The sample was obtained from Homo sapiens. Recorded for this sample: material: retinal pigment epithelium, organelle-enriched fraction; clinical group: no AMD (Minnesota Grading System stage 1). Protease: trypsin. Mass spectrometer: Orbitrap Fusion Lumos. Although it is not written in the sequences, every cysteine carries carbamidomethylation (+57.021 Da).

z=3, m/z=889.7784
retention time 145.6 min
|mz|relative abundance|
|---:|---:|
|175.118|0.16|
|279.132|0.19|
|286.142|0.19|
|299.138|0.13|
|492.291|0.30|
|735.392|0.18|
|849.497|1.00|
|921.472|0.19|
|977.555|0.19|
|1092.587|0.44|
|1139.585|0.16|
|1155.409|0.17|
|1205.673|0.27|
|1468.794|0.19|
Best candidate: DSEASNVLVGEVDFLDQPFIAFVR
Reliability: 90%
Monoisotopic mass: 2666.3228 Da
Precursor error: -3.5 ppm
Protein match: Electrogenic sodium bicarbonate cotransporter 4 (SLC4A5, Q9BY07)
Residues: 301-324
Neutral mass: 2666.313 Da
Order not shown by the fragments: D1-F14, P18-I20, A21-V23
Identified fragments: 849.497 [y7]; 1092.587 [y9]; 492.291 [y4]; 1205.673 [y10]; 977.555 [y8]; 286.142 [int. VGE]; 175.118 [y1]